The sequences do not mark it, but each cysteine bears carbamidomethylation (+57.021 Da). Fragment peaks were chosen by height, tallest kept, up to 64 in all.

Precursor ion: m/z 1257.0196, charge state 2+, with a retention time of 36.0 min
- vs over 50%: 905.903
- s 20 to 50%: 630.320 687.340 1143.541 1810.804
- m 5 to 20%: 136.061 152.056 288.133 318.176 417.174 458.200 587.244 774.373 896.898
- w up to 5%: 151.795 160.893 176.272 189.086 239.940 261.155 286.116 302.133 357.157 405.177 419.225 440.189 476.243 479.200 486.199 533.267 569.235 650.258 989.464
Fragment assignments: b2 = 189.086; y3 = 261.155; y4 = 318.176; b4-H3PO4 = 405.177; y5 = 419.225; y6 = 476.243; y7 = 533.267; y8 = 630.320; y9 = 687.340; y10 = 774.373; y26-H2O²⁺ = 896.898; y26²⁺ = 905.903; y13 = 989.464; y15 = 1143.541; y26 = 1810.804
Peptide call: TSS(+79.97)FAEPGGGGGGGGGGPGGSASGPGGTGGGK (confidence 75%); or TS(+79.97)SFAEPGGGGGGGGGGPGGSASGPGGTGGGK (confidence 10%); or something else (confidence 15%)
Positional isomers that this scan does not fully resolve.

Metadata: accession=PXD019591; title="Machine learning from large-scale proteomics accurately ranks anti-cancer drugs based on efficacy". Organism(s): Homo sapiens. Sample conditions: material: cancer cell line. The enzyme used for digestion was trypsin. The spectra were recorded on Q Exactive Plus.